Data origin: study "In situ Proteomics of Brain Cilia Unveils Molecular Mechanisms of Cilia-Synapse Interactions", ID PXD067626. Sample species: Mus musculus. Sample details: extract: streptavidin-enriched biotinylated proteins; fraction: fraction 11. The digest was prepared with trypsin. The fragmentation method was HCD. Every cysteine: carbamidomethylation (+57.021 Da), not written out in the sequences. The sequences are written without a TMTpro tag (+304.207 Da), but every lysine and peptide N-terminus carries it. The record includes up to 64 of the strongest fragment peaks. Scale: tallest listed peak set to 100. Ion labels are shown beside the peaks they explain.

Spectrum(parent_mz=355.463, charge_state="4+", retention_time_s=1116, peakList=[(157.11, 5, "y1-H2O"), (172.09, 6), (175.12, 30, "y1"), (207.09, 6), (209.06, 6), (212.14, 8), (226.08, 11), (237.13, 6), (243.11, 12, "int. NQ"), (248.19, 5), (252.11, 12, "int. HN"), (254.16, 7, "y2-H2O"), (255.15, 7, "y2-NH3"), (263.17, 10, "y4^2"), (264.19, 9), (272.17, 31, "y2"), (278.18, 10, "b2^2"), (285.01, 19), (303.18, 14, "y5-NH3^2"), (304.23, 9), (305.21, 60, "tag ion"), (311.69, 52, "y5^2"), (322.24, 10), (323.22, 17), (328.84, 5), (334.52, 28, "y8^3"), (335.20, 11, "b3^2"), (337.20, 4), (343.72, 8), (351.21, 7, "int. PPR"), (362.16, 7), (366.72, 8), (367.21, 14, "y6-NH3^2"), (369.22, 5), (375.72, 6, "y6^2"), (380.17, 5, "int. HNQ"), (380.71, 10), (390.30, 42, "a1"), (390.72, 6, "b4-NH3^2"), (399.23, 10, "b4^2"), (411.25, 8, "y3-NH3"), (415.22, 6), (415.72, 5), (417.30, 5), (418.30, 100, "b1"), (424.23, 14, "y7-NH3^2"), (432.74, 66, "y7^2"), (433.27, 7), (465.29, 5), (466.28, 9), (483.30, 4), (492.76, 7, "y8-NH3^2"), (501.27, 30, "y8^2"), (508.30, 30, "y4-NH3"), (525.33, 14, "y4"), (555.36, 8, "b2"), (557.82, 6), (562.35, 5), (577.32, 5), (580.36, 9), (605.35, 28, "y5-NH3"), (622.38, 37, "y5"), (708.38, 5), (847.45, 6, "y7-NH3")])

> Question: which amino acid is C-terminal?
R (arginine).

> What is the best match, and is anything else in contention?
1) LHNQPPRPR (99%)

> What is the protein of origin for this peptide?
Ubiquitin-like modifier-activating enzyme 1 (Uba1, Q02053), residues 342 to 350.

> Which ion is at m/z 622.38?
For m/z 622.38, the assignment is y5: the last 5 residues (PPRPR), charge 1+.